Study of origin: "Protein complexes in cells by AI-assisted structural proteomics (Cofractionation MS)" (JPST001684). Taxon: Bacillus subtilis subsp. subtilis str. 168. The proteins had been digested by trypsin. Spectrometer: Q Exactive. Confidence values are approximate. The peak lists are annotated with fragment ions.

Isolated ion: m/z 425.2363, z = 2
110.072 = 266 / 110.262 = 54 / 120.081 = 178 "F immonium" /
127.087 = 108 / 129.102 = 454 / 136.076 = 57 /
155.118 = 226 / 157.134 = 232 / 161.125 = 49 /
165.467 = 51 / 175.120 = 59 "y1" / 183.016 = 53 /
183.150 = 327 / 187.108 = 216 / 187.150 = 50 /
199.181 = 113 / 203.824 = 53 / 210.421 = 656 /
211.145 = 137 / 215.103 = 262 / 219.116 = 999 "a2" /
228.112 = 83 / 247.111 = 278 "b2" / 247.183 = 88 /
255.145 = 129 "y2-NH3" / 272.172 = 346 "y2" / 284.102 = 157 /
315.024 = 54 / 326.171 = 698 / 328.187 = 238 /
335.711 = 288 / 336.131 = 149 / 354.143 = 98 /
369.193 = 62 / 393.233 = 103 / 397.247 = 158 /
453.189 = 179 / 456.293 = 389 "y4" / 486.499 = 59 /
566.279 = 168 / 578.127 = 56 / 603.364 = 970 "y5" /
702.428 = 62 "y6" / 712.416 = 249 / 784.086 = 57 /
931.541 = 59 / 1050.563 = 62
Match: M(ox)VFAIPR
Probability correct: 99%
Modifications: oxidation on M1 | Intensity explained: 35% | Cleavages seen: 5 of 6 | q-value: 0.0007 | Organism: Bacillus subtilis | Measured neutral mass: 848.458 Da